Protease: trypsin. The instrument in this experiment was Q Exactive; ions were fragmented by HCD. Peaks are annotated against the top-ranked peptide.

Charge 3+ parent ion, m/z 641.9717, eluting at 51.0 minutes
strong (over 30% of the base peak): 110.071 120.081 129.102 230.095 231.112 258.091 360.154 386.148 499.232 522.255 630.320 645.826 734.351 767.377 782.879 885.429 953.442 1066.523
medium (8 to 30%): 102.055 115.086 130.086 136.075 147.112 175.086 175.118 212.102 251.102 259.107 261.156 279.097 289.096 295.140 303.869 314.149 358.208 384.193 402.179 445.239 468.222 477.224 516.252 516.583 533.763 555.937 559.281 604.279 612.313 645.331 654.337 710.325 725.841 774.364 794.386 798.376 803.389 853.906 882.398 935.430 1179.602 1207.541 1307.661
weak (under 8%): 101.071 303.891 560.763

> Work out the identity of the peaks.
y(1) 147.112; y(2) 261.156; y(3) 358.208; y(4) 445.239; y(5) 559.281; y(6) 630.320; y(7) 767.377; y(7)^2 384.193; y(8) 882.398; y(9) 953.442; y(9)^2 477.224; y(10) 1066.523; y(10)^2 533.763; y(11) 1179.602; y(12) 1307.661; y(12)^2 654.337; y(13)^2 734.351; y(14)^2 782.879; y(14)^3 522.255; y(15)^3 555.937; b(2) 259.107; b(3) 360.154; y(1)-18 129.102; y(1)-17 130.086; y(6)-18 612.313; y(9)-18 935.430; y(9)-18^2 468.222; y(12)-18^2 645.331; y(12)-17^2 645.826; y(13)-17^2 725.841; y(14)-17^2 774.364; a(2) 231.112; PN internal 212.102; PC(+57.02)-28 internal 230.095; PC(+57.02) internal 258.091; C(+57.02)Q internal 289.096; PC(+57.02)Q internal 386.148; C(+57.02)QL internal 402.179; PC(+57.02)QL internal 499.232; Imm-Q 101.071; Imm-H 110.071; Imm-F 120.081

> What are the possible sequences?
(-17.03)-QFTPC(+57.02)QLLADHANSPNK
Posterior probability: 99%